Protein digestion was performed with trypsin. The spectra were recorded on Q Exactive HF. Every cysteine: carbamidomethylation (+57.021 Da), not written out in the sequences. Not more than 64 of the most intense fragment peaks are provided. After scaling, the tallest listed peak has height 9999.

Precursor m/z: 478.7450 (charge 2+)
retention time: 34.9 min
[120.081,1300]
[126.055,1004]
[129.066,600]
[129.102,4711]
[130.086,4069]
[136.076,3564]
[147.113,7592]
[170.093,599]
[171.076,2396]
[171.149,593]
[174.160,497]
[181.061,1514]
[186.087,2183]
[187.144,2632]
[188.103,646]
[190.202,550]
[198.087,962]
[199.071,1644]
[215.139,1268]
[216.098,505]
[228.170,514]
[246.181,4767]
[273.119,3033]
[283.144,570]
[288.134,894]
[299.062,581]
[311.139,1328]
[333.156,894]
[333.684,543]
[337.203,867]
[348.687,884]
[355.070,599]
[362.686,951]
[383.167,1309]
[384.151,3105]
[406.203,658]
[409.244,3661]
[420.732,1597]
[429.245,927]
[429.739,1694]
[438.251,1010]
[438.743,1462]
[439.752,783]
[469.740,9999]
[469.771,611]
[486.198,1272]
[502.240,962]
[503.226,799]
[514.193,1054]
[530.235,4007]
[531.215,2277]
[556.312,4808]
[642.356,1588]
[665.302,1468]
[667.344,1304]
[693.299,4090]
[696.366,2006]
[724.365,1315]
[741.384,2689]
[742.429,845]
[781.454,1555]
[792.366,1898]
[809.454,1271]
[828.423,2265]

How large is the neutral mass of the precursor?
Neutral mass: 955.475 Da; formula: (m/z − 1.00728) × 2.

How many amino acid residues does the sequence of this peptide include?
The peptide is 8 residues long.

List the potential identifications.
#1 QSGQFYVK [very high, 99%]

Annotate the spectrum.
y1 at 147.113, y2 at 246.181, y3 at 409.244, y4 at 556.312, y7 at 828.423, b2 at 216.098, b3 at 273.119, y1-H2O at 129.102, y1-NH3 at 130.086, y2-H2O at 228.170, y5-NH3 at 667.344, y6-NH3 at 724.365, y6-NH3^2+ at 362.686, y7-NH3^2+ at 406.203, b2-H2O at 198.087, b2-NH3 at 199.071, b4-H2O at 383.167, b4-NH3 at 384.151, b5-H2O at 530.235, b5-NH3 at 531.215, b6-H2O at 693.299, b7-H2O at 792.366, a2 at 188.103, p-H2O^2+ at 469.740, int(GQ) at 186.087, int(FY-CO) at 283.144, int(FY) at 311.139, int(GQF) at 333.156, F immonium at 120.081, Y immonium at 136.076

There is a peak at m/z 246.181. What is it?
m/z 246.181, ion y2, the last 2 residues (VK), charge 1+.